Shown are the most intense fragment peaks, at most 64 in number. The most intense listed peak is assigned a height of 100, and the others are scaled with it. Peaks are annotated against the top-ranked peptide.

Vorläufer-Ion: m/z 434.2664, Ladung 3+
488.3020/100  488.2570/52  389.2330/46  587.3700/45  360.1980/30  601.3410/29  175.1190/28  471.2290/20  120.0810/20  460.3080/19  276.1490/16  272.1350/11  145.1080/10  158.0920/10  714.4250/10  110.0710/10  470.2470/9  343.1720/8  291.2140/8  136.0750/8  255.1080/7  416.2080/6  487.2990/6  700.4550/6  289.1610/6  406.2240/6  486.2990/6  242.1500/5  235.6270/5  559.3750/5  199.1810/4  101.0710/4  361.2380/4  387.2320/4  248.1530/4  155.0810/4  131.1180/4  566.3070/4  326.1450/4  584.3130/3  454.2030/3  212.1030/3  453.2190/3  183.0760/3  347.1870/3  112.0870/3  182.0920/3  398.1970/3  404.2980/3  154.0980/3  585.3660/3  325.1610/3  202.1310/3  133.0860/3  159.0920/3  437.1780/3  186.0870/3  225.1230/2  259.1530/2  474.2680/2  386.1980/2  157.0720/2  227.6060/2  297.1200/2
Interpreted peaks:
ion	m/z
b3+	488.3020
y4+	488.2570
b2+	389.2330
b4+	587.3700
y3+	360.1980
y5+	601.3410
y1+	175.1190
y4-NH3+	471.2290
a3+	460.3080
b1+	276.1490
y2-NH3+	272.1350
whole tag	145.1080
y1-NH3+	158.0920
y6+	714.4250
y4-H2O+	470.2470
y3-NH3+	343.1720
b5+	700.4550
y2+	289.1610
internal LQ	242.1500
a4+	559.3750
imm(Q)	101.0710
a2+	361.2380
a1+	248.1530
y5-NH3+	584.3130
imm(R-NH3)	112.0870
internal AN	186.0870
Best match: [iTRAQ4plex]-MLVVLLQANR (confidence 99%)
Modified residues: an iTRAQ 4-plex tag on the N-terminus; Calculated monoisotopic mass: 1299.7819 Da; Precursor mass error: -3.4 ppm; Intensity explained: 75%; Cleavages seen: 9 of 9; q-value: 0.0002; From protein: Annexin A5 (Anxa5, P48036); Location: 150-159; Species: Mus musculus; Measured neutral mass: 1299.777 Da; Residues the ladder does not order: none

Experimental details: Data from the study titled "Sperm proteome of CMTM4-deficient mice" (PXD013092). Biological source: Mus musculus. Experimental condition: material: sperm; itraq mix: Cmtm4 knockout and wild type. Enzyme: trypsin. Run on Q Exactive.